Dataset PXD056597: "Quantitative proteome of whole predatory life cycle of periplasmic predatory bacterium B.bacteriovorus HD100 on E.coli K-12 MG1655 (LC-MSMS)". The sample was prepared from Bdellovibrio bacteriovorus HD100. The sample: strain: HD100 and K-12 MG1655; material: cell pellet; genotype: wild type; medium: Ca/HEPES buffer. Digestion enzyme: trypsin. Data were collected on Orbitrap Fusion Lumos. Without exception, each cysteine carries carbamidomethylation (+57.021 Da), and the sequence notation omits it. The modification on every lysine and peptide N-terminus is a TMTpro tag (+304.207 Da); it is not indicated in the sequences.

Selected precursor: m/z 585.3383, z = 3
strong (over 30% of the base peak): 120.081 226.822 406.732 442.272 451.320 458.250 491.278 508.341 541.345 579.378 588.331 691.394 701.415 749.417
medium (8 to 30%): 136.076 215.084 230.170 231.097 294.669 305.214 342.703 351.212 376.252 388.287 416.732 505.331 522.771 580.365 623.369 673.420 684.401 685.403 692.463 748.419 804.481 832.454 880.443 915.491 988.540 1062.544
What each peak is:
y1 +K 451.320
y2 +G 508.341
y3 +A 579.378
y4 +L 692.463
b1 +A 376.252
b2 +D 491.278
b3 +P 588.331
b4 +L 701.415
b5 +M 832.454
b7 +TE 1062.544
y5-17 804.481
y9-18^2+ 623.369
b6-18 915.491
a4 673.420
internal TE 231.097
cleaved tag 305.214
Candidate: ADPLMTELAGK
Confidence in the match: 99%
PTMs: only the fixed ones
Chemical formula: C65[13C]14H134N14[15N]4O23S
Error: -0.6 ppm
Share of listed intensity explained: 50%
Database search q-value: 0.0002
Protein: Penicillin G acylase (Bd2313, Q6MKS0)
Residues: 165-175
Residues whose order the peaks leave open: T6-E7